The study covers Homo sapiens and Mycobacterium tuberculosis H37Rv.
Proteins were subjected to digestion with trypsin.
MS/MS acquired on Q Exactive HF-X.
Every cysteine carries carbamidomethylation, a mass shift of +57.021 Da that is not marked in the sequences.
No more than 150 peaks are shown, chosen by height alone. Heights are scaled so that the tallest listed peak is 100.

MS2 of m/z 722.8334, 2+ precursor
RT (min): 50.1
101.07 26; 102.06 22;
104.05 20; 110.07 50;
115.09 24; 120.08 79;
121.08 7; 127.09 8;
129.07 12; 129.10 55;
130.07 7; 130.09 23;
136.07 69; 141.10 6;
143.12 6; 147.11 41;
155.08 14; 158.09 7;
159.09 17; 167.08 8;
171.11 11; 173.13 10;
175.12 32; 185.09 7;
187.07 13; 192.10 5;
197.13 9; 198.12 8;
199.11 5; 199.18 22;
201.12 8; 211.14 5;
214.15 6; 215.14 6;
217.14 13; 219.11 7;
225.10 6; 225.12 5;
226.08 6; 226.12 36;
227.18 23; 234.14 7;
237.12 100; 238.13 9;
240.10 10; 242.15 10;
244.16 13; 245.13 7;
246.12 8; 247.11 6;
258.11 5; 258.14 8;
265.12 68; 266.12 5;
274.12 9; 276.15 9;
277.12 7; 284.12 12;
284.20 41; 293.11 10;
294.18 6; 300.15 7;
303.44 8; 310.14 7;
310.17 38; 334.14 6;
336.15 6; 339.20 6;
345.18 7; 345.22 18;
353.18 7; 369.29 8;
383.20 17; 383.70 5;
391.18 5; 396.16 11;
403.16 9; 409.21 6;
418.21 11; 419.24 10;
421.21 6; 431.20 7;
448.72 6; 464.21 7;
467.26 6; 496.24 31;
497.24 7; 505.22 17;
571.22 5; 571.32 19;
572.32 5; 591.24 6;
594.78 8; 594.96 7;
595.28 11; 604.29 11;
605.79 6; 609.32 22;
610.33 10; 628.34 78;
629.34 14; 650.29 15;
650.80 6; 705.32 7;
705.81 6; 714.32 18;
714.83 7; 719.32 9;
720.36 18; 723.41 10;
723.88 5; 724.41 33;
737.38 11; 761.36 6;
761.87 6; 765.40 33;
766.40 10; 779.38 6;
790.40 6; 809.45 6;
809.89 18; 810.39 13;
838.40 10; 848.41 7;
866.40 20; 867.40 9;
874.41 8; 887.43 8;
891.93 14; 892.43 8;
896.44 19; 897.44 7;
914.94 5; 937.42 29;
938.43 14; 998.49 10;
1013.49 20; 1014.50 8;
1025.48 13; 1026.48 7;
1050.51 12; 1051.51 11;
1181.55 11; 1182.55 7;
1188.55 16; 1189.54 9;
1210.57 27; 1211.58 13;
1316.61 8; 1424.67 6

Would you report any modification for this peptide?
No modifications to list.

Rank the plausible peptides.
QQYEMHGPEGLR
Match confidence: 0.99

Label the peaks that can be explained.
101.07	a1
102.06	E immonium
104.05	M immonium
110.07	H immonium
136.07	Y immonium
158.09	y1-NH3
175.12	y1
240.10	b2-NH3
284.12	int. GPE
300.15	int. EGL
345.22	y3
383.20	y7^2
383.70	y7^2 13C
403.16	b3-NH3
448.72	y8^2
571.32	y5
572.32	y5 13C
594.78	y10^2
595.28	y10^2 13C
628.34	y6
629.34	y6 13C
650.29	y11-NH3^2
650.80	y11-NH3^2 13C
714.32	precursor-NH3^2
714.83	precursor-NH3^2 13C
765.40	y7
766.40	y7 13C
896.44	y8
897.44	y8 13C
1025.48	y9
1026.48	y9 13C
1188.55	y10
1316.61	y11

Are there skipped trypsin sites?
Zero.

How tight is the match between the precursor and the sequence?
The error is -2.9 ppm relative to the theoretical m/z of 722.8355.

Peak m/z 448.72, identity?
The signal at m/z 448.72 corresponds to y8^2, namely the last 8 residues (MHGPEGLR), charge 2+.

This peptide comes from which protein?
Alpha-2-macroglobulin (A2M, P01023, Homo sapiens), residues 693 to 704.